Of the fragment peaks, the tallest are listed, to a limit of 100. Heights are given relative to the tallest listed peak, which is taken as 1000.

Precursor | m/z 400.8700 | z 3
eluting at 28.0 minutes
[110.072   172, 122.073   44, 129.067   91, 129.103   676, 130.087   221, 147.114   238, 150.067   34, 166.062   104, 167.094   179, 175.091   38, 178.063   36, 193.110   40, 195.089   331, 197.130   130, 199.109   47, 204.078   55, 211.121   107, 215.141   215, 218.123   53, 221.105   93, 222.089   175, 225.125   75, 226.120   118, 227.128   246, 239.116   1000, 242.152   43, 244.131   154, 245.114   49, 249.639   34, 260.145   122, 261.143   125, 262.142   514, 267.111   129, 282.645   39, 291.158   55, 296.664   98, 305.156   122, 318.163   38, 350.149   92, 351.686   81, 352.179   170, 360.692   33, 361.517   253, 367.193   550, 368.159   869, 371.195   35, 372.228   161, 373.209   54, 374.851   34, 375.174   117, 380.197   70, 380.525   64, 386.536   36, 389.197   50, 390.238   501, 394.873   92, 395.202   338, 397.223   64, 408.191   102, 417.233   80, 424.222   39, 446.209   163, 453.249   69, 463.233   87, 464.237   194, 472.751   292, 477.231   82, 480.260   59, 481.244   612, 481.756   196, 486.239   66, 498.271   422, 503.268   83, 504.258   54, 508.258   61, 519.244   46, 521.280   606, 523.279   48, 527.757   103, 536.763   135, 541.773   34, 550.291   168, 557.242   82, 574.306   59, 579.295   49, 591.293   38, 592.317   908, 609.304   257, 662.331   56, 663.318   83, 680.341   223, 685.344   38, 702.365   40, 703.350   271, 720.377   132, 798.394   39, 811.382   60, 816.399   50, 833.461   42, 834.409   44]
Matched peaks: 147.114 -> y1 +K | 262.142 -> y2 +D | 390.238 -> y3 +K | 521.280 -> y4 +M | 261.143 -> y4++ | 592.317 -> y5 +A | 296.664 -> y5++ | 720.377 -> y6 +Q | 360.692 -> y6++ | 833.461 -> y7 +L | 417.233 -> y7++ | 481.756 -> y8++ +E | 550.291 -> y9++ +H | 367.193 -> y9+++ | 239.116 -> b2 +TH | 368.159 -> b3 +E | 481.244 -> b4 +L | 609.304 -> b5 +Q | 305.156 -> b5++ | 680.341 -> b6 +A | 811.382 -> b7 +M | 527.757 -> b9++ +KD | 129.103 -> y1-H2O | 130.087 -> y1-NH3 | 244.131 -> y2-H2O | 245.114 -> y2-NH3 | 372.228 -> y3-H2O | 373.209 -> y3-NH3 | 503.268 -> y4-H2O | 504.258 -> y4-NH3 | 574.306 -> y5-H2O | 702.365 -> y6-H2O | 703.350 -> y6-NH3 | 351.686 -> y6-H2O++ | 352.179 -> y6-NH3++ | 472.751 -> y8-H2O++ | 541.773 -> y9-NH3++ | 221.105 -> b2-H2O | 350.149 -> b3-H2O | 463.233 -> b4-H2O | 591.293 -> b5-H2O | 662.331 -> b6-H2O | 663.318 -> b6-NH3 | 519.244 -> b9-NH3++ | 211.121 -> a2 | 453.249 -> a4 | 394.873 -> p-H2O+++ | 395.202 -> p-NH3+++ | 242.152 -> int. LQ | 260.145 -> int. MK | 267.111 -> int. HE | 371.195 -> int. ELQ | 375.174 -> int. MKD | 380.197 -> int. HEL | 446.209 -> int. AMKD | 508.258 -> int. HELQ | 110.072 -> imm H
Hits:
1. THELQAMKDK, 90%
Mods: none | Chemical formula: C50H85N15O17S | Calculated monoisotopic mass: 1199.5969 Da | Precursor mass error: -7.2 ppm | Bond coverage: 9 of 9 | Protein match: 26S proteasome regulatory subunit 6A (PSMC3, P17980) | Taxon: Homo sapiens | Neutral mass: 1199.588 Da | Stretches of unproven order: none

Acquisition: Organism of origin: Homo sapiens. How were the ions fragmented? By HCD.